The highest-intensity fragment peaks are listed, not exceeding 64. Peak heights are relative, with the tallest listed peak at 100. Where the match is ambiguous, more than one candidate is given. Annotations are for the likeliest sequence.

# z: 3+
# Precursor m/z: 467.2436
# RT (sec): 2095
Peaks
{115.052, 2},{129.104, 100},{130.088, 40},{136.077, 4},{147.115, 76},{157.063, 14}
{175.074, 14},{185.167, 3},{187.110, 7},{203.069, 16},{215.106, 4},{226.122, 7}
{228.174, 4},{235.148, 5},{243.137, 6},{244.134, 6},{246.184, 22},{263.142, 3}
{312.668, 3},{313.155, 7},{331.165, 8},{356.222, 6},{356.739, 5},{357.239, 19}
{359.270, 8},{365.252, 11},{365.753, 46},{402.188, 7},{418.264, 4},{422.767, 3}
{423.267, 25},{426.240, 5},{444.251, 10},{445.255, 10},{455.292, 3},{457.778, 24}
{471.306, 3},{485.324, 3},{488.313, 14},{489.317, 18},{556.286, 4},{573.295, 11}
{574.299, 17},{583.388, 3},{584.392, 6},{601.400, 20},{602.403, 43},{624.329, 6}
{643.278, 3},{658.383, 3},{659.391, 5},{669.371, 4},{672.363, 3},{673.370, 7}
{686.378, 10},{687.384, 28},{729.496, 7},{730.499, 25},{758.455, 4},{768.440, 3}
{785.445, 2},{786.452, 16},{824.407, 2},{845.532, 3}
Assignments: 136.077 -> imm. Y; 187.110 -> a2+; 215.106 -> b2+; 312.668 -> y6++; 624.329 -> y6+; 824.407 -> y8+
Proposed peptides:
1) DVVYVEAPSGHAR, 40%
Measured neutral mass: 1398.709 Da

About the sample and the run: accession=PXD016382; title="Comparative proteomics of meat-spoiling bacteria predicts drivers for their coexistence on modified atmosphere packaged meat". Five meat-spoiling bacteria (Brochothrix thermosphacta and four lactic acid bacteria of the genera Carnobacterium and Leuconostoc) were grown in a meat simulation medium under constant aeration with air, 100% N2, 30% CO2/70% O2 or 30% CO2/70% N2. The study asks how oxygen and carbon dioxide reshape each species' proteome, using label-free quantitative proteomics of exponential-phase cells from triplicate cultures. Recorded for this sample: material: bacterial cells; medium: meat simulation medium; time: exponential growth phase. Enzyme used for proteolysis: trypsin. The spectra come from Q Exactive HF-X, and fragmentation was by HCD.